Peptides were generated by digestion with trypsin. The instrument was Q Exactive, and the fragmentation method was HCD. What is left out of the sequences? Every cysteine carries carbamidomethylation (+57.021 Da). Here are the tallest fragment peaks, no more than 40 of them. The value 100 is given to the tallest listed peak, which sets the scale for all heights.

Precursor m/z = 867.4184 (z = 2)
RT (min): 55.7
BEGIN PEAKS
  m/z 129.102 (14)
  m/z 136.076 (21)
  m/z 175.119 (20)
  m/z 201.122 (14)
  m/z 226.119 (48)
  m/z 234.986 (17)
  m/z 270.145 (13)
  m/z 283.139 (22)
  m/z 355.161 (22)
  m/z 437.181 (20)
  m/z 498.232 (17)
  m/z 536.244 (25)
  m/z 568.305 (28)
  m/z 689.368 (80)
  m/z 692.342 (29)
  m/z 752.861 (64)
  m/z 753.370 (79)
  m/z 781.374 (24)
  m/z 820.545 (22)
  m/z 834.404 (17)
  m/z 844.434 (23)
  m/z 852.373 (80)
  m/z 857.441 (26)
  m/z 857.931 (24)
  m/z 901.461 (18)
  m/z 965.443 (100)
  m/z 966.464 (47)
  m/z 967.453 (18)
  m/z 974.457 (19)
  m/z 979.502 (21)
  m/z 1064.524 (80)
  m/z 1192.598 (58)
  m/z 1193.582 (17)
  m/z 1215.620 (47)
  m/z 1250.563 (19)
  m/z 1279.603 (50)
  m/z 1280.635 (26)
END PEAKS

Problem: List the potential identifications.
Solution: TAGPQSQVLCGVVM[Oxidation]DR
Confidence in the match: very strong, 99%

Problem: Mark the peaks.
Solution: y8 965.44, y7 852.37, y9 1064.52, y13^2 M+1 753.37, y13^2 752.86, y10 1192.60, y11 1279.60, PQ internal 226.12, y11-CH4SO 1215.62, y6 692.34, b13-NH3 1280.64, y4 536.24, y14^2 781.37, GPQ internal 283.14, y1 175.12, y3 437.18, y8-CH4SO 901.46

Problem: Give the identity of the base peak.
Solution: The annotation at m/z 965.443 is y8, which stands for the last 8 residues (LCGVVMDR), charge 1+.

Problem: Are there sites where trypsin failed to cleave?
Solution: Missed sites: 0.

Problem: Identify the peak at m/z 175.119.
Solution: Identity of m/z 175.119: y1 - the last residue (R), charge 1+.